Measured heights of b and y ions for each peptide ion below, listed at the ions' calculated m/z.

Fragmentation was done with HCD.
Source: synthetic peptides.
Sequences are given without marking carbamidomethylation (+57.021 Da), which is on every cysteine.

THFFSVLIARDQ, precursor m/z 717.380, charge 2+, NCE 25
(147.076,10) "y1", (239.114,83) "b2", (262.103,5) "y2", (386.182,46) "b3", (418.204,9) "y3",
(489.242,21) "y4", (533.251,13) "b4", (586.832,5) "b10^2+", (602.326,16) "y5", (620.283,5) "b5",
(644.346,11) "b11^2+", (666.857,19) "y11^2+", (715.410,30) "y6", (719.351,11) "b6", (814.478,13) "y7",
(832.435,14) "b7", (901.510,37) "y8", (945.519,12) "b8", (1016.556,5) "b9", (1048.579,58) "y9",
(1195.647,100) "y10"

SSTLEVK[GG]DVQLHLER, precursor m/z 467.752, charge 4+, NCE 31
(175.071,53) "b2", (175.119,29) "y1", (276.119,7) "b3", (277.656,18) "y4^2+", (304.162,24) "y2",
(334.198,16) "y5^2+", (389.203,7) "b4", (398.227,23) "y6^2+", (417.246,64) "y3", (417.898,16) "y9^3+",
(447.761,42) "y7^2+", (450.921,40) "y10^3+", (493.935,16) "y11^3+", (505.275,100) "y8^2+", (518.246,9) "b5",
(531.630,38) "y12^3+", (537.277,4) "b9^2+", (554.305,89) "y4", (565.313,19) "y13^3+", (594.323,6) "y14^3+",
(626.344,94) "y9^2+", (667.389,56) "y5", (675.878,72) "y10^2+", (740.399,76) "y11^2+", (795.447,37) "y6",
(796.941,17) "y12^2+", (894.516,16) "y7", (1009.543,32) "y8"

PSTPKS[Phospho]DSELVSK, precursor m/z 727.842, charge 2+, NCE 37
(147.113,51) "y1", (185.092,22) "b2", (234.145,100) "y2", (286.140,12) "b3", (333.213,26) "y3",
(446.297,16) "y4", (505.197,4) "b9^2+", (511.287,8) "b5", (585.276,18) "y10^2+", (662.372,9) "y6",
(777.399,10) "y7", (944.397,6) "y8", (1169.545,5) "y10"

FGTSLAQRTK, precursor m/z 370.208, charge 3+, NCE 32
(147.113,7) "y1", (205.097,18) "b2", (248.160,6) "y2", (266.664,2) "y4^2+", (302.182,16) "y5^2+",
(306.145,2) "b3", (358.724,21) "y6^2+", (402.240,26) "y7^2+", (452.764,8) "y8^2+", (481.275,14) "y9^2+",
(532.320,42) "y4", (603.357,100) "y5", (716.441,28) "y6", (803.473,27) "y7"

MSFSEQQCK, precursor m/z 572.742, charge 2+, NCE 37
(147.113,21) "y1", (219.080,39) "b2", (307.143,76) "y2", (366.148,5) "b3", (435.202,27) "y3",
(463.705,1) "y7^2+", (563.261,27) "y4", (692.303,32) "y5", (779.335,100) "y6", (926.404,46) "y7",
(1013.436,50) "y8"